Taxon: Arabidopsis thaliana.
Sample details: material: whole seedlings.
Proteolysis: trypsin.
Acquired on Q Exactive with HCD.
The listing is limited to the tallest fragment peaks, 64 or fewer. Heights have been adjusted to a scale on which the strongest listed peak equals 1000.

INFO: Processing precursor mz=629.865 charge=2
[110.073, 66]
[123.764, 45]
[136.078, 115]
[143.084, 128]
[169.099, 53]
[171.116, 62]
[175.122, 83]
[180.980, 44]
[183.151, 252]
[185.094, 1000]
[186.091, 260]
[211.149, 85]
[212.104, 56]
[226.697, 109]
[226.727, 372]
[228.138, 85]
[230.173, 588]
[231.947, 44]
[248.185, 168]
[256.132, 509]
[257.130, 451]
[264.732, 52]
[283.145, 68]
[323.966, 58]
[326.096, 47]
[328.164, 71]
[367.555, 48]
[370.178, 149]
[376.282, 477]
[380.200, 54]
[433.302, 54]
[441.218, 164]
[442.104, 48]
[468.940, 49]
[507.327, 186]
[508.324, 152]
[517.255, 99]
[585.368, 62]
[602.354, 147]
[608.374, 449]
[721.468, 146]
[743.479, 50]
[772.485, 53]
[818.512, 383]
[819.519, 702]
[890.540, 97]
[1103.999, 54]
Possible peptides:
1. [+42.0106]-AAANAPITMK[+229.1629] [almost certain]
Modifications: acetylation on the N-terminus and a TMT 6/10/11-plex tag on K10
Matched intensity: 65%
Backbone bonds with an ion: 8 of 9
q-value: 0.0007
Source protein: Clathrin heavy chain 2 (CHC2, Q0WLB5)
Measured neutral mass: 1257.715 Da
Stretches of unproven order: A1-A2
Identified fragments: 143.084 int AA; 169.099 int AP; 183.151 int PI-28; 185.094 b2; 186.091 int AN; 211.149 int PI; 228.138 a3; 230.173 tag ion; 256.132 b3; 257.130 int AAN; 283.145 int NAP; 328.164 int AANA; 370.178 b4; 376.282 y1; 441.218 b5; 507.327 y2; 608.374 y3; 721.468 y4; 818.512 y5